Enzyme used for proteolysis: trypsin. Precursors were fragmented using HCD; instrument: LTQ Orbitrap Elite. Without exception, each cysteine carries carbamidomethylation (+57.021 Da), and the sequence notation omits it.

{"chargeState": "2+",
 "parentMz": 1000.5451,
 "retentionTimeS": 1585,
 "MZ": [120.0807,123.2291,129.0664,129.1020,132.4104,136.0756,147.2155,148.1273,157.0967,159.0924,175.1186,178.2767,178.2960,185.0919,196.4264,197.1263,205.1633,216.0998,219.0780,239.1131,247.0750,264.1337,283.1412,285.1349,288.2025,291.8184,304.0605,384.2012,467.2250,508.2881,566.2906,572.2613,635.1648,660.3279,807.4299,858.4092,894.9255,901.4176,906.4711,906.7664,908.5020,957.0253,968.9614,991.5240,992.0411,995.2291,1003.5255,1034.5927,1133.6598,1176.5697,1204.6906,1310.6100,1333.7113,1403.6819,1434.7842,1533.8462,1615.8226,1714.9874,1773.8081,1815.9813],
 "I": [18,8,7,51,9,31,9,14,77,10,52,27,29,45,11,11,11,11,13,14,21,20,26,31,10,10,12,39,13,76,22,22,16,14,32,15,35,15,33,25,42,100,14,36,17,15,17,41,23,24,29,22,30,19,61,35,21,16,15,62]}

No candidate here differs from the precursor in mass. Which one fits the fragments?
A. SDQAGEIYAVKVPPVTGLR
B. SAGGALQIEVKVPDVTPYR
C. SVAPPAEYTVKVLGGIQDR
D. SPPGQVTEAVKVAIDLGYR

Answer: D

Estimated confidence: very high, 99%
Interpreted peaks: 136.0756 immonium Y | 157.0967 a2 | 175.1186 y1 | 185.0919 b2 | 264.1337 b3-18 | 283.1412 int(PGQ) | 467.2250 b5 | 508.2881 y4 | 566.2906 b6 | 807.4299 y7 | 908.5020 y17^2+ | 957.0253 y18^2+ | 991.5240 precursor-18^2+ | 992.0411 precursor-17^2+ | 1034.5927 y9 | 1133.6598 y10 | 1204.6906 y11 | 1434.7842 y13 | 1533.8462 y14 | 1815.9813 y17